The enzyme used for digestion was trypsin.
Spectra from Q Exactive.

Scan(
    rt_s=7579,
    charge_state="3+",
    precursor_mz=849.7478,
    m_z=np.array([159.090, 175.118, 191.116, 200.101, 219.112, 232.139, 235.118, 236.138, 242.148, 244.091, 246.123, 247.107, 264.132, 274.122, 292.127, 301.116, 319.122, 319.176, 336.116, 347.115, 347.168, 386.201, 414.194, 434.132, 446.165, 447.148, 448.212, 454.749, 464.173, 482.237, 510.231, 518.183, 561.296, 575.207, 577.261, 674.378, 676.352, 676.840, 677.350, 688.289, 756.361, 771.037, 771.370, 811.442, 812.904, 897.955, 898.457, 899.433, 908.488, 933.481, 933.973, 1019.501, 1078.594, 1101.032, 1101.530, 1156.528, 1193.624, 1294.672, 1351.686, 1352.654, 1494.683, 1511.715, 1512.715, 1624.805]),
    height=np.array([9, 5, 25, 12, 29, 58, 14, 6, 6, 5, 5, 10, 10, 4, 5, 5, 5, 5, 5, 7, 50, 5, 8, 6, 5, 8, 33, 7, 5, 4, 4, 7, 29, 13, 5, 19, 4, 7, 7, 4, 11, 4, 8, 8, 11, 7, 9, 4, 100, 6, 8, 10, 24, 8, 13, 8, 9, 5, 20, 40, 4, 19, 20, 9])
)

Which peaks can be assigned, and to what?
175.118 → y1
232.139 → y2
448.212 → y4
561.296 → y5
674.378 → y6
811.442 → y7
908.488 → y8
454.749 → y8²⁺
1078.594 → y10
1193.624 → y11
1294.672 → y12
1351.686 → y13
676.352 → y13²⁺
1511.715 → y14
756.361 → y14²⁺
1624.805 → y15
812.904 → y15²⁺
897.955 → y17²⁺
933.481 → y18²⁺
1019.501 → y20²⁺
219.112 → b2
347.168 → b3
510.231 → b4
1101.032 → b21²⁺
1494.683 → y14-NH3
191.116 → a2
319.176 → a3
482.237 → a4
200.101 → AQ internal
235.118 → PH internal
242.148 → AGL internal
244.091 → GDA internal
264.132 → QY-CO internal
274.122 → LC(+57.02) internal
292.127 → QY internal
336.116 → YGD internal
434.132 → C(+57.02)GTD internal
464.173 → QYGD internal
898.457 → y17²⁺ 13C
1101.530 → b21²⁺ 13C
1512.715 → y14 13C

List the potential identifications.
FAQYGDAGLLC(+57.02)GTDGLPHLITDGR (confidence 0.99)

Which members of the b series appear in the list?
b2, b3, b4 and b21.

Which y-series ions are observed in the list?
y1, y2, y4, y5, y6, y7, y8, y10, y11, y12, y13, y14, y15, y17, y18 and y20.

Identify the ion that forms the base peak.
The m/z 908.488 peak is y8, meaning the last 8 residues (PHLITDGR), charge 1+.